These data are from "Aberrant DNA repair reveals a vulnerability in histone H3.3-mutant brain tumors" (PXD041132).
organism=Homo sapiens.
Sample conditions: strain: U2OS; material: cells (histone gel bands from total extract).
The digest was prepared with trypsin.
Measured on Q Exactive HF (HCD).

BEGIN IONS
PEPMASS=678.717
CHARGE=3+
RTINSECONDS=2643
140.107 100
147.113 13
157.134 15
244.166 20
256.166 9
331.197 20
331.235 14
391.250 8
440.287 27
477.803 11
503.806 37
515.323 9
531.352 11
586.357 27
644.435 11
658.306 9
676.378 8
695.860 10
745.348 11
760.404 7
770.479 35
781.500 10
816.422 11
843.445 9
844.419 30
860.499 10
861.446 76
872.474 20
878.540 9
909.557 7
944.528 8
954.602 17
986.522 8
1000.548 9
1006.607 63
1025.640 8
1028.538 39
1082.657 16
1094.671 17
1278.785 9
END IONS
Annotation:
y1+ 147.113
y2+ 331.235
y4+ 531.352
y5+ 644.435
y6+ 781.500
y6++ 391.250
y8+ 909.557
y9+ 1006.607
y9++ 503.806
b7+ 745.348
b8+ 844.419
b9+ 1028.538
b13++ 695.860
b17++ 944.528
b16-H2O++ 843.445
a8+ 816.422
a9+ 1000.548
ID: AVSREDSVK[Propionyl]PGAHLTVK[Propionyl]K (prob. 0.90)
Modified residues: propionylation on K9 and propionylation on K17
Formula: C89H152N26O28
Theoretical neutral mass: 2033.1269 Da
Explained intensity: 38%
Cleavages seen: 9 of 17
Source protein: Heterogeneous nuclear ribonucleoprotein A3 (HNRNPA3, P51991)
Precursor neutral mass: 2033.129 Da
Stretches of unproven order: A1-S7, G11-A12, T15-V16